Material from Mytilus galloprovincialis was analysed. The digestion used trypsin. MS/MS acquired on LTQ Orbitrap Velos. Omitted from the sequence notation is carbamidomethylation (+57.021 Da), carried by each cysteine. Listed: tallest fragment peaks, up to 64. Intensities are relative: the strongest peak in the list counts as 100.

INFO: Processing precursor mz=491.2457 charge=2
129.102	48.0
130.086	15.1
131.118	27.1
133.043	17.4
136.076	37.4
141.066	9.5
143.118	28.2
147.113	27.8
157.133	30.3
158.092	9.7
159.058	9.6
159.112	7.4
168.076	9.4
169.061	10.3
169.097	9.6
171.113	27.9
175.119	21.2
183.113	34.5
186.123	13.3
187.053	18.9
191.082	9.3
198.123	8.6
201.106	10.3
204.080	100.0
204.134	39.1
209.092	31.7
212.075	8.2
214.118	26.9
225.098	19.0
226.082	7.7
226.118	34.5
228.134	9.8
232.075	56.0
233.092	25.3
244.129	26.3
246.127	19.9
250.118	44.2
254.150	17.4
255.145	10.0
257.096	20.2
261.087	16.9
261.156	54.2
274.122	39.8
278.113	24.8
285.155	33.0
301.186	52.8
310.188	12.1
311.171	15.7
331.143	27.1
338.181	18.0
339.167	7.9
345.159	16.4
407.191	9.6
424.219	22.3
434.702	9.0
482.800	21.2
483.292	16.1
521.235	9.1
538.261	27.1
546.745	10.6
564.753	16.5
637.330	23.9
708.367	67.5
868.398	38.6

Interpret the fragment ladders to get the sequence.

Precursor at m/z 491.2457 and 2+, hence neutral mass 980.477 Da.

The y-ion series, read from the C-terminus, with a start of 19.018 (water plus a proton):
y1 147.113: +128.095 = K
y2 261.156: +114.043 = N
y3 424.219: +163.063 = Y
y4 538.261: +114.042 = N
y5 637.330: +99.069 = V
y6 708.367: +71.037 = A
y7 868.398: +160.031 = C(+57.02)
From the end of the y ladder to the whole peptide (MH+): 113.09 = L/I

The b ions, taken from the N-terminus, build up from a proton (1.007):
b2 274.122: +273.115 = a gap that could be C(+57.02) + L/I, or S + W
b3 345.159: +71.037 = A

We match the spectrum to LCAVNYNK, calculated mass 980.475 Da. The steps do not tell L from I, so the letters chosen there are not shown by the ladders.

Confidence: 0.99
Explained peaks: 708.367 y6, 261.156 y2, 129.102 y1-H2O, 274.122 b2, 868.398 y7, 136.076 immonium Y, 285.155 internal AVN, 147.113 y1, 538.261 y4, 331.143 internal CAV, 244.129 y2-NH3, 637.330 y5, 424.219 y3, 246.127 a2, 133.043 immonium C(cam), 345.159 b3, 130.086 y1-NH3, 407.191 y3-NH3, 521.235 y4-NH3, 434.702 y7^2+